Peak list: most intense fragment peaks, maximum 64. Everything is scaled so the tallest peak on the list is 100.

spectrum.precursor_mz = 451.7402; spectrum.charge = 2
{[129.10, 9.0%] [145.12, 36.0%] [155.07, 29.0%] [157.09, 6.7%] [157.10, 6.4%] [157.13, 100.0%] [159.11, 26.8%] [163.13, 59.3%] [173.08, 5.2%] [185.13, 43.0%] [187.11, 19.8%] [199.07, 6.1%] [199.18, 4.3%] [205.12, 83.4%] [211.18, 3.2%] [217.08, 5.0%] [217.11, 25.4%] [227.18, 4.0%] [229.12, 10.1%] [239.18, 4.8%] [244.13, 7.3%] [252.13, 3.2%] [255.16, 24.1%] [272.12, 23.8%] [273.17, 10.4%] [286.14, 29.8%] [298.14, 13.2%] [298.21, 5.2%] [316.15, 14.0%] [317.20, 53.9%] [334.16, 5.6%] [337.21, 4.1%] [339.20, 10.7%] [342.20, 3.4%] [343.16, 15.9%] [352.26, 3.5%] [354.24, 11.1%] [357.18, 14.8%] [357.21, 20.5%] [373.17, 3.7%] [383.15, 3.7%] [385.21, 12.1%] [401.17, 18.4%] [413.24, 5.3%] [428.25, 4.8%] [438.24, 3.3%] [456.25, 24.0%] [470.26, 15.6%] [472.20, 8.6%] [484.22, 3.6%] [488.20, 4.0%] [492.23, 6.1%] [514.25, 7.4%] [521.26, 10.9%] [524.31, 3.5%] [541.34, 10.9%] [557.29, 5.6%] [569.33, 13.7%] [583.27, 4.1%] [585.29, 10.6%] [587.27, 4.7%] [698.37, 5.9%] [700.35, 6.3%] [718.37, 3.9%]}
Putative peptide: AIIDGVESV
Confidence: 99%
Mass error: -10.9 ppm; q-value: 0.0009; Taxon: Homo sapiens; Measured neutral mass: 901.466 Da
Fragment matches:
- 157.13: a2
- 205.12: y2
- 185.13: b2
- 286.14: internal IDG
- 272.12: internal DGV
- 187.11: y2-H2O
- 401.17: internal DGVE
- 470.26: b5
- 316.15: y3-H2O
- 569.33: b6
- 385.21: internal IDGV
- 541.34: a6
- 700.35: y7-H2O
- 698.37: b7
- 334.16: y3
- 413.24: b4
- 298.21: b3
- 587.27: y6-H2O
- 718.37: y7
- 373.17: internal GVES
- 342.20: internal IID

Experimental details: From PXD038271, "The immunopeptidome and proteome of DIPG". Biological source: Homo sapiens. Recorded for this sample: strain: SU-DIPG35; material: cultured cells; health: diffuse intrinsic pontine glioma; medium: tumor stem medium; extract: HLA-A2 peptide pull-down (BB7.2); method: Q Exactive Plus, nanoLC-MS/MS DDA. Protease: none.